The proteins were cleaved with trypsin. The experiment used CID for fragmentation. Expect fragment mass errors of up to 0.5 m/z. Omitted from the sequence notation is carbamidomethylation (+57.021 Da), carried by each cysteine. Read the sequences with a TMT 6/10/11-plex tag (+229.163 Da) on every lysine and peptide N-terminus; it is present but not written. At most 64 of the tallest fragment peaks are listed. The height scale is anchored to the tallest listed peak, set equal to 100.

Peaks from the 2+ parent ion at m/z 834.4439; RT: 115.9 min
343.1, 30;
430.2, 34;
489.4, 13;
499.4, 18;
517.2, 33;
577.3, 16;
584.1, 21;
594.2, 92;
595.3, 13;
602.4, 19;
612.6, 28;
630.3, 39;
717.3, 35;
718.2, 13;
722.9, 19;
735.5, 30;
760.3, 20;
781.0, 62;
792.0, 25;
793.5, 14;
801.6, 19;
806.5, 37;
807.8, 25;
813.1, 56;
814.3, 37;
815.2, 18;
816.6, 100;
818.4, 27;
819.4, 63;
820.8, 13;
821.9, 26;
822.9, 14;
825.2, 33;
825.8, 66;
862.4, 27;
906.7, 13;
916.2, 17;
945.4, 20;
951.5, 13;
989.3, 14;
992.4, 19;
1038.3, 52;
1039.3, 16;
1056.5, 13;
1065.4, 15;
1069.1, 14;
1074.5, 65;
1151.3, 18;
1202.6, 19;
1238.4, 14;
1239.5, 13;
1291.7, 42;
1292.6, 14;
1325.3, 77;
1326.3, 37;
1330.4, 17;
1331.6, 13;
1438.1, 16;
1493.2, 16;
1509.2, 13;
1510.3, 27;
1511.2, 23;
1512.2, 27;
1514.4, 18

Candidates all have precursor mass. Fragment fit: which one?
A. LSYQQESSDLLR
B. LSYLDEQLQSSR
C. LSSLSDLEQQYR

Answer: C
A count of matched b and y ions gives 6 for A, 6 for B and 16 for C.

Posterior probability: 99%
Identified fragments: 343.1 = b1 | 430.2 = b2 | 517.2 = b3 | 594.2 = y4 | 595.3 = y4 13C | 602.4 = a4 | 630.3 = b4 | 717.3 = b5 | 718.2 = b5 13C | 825.8 = precursor-H2O^2 | 945.4 = b7 | 1038.3 = y8 | 1039.3 = y8 13C | 1056.5 = b8-H2O | 1074.5 = b8 | 1151.3 = y9 | 1202.6 = b9 | 1238.4 = y10 | 1239.5 = y10 13C